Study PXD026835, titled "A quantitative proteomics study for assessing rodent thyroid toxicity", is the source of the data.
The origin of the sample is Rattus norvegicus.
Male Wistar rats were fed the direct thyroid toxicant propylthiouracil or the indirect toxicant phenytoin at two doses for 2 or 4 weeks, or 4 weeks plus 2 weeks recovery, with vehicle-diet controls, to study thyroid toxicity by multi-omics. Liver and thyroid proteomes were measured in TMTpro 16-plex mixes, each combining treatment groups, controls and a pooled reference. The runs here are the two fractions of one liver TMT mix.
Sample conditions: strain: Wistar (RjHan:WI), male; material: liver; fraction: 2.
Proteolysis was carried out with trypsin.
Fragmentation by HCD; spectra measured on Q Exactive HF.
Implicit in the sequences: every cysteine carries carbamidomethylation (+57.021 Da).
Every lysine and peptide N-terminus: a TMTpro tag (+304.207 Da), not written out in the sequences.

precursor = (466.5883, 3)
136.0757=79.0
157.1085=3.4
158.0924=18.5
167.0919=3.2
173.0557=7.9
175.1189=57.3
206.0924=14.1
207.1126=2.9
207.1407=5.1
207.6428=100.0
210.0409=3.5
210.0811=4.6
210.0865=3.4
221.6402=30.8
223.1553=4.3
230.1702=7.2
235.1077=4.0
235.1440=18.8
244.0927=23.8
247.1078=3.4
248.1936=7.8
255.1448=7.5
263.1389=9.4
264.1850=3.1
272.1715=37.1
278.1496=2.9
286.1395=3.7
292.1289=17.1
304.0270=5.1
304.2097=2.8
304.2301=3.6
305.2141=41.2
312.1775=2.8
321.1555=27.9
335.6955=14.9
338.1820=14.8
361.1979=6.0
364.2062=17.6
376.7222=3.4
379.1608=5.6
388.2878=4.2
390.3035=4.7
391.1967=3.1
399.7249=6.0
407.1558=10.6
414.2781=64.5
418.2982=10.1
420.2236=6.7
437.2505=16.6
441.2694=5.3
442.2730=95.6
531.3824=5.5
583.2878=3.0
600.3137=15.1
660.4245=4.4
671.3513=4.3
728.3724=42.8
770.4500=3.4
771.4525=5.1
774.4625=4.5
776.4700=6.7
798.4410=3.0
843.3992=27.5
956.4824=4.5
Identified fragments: 175.1189 [y1+ +R] | 338.1820 [y2+ +Y] | 437.2505 [y3+ +V] | 600.3137 [y4+ +Y] | 671.3513 [y5+ +A] | 728.3724 [y6+ +G] | 843.3992 [y7+ +D] | 956.4824 [y8+ +I] | 442.2730 [b1+ +H] | 221.6402 [b1++] | 335.6955 [b3++ +ID] | 364.2062 [b4++ +G] | 798.4410 [b5+ +A] | 399.7249 [b5++] | 157.1085 [y1-H2O+] | 158.0924 [y1-NH3+] | 321.1555 [y2-NH3+] | 420.2236 [y3-NH3+] | 583.2878 [y4-NH3+] | 414.2781 [a1+] | 770.4500 [a5+] | 173.0557 [DG internal] | 207.1126 [AY-CO internal] | 235.1077 [AY internal] | 235.1440 [YV-CO internal] | 244.0927 [DGA internal] | 263.1389 [YV internal] | 286.1395 [IDG internal] | 292.1289 [GAY internal] | 391.1967 [GAYV internal] | 407.1558 [DGAY internal] | 136.0757 [imm. Y] | 305.2141 [whole tag]
Plausible peptides: {"HIDGAYVYR": "99%"}
Modified residues: only the fixed ones; Precursor mass error: +0.5 ppm; Explained intensity: 71%; Backbone bonds with an ion: 8 of 8; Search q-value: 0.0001; Organism: Rattus norvegicus; Neutral mass: 1396.743 Da; Residues the ladder does not order: none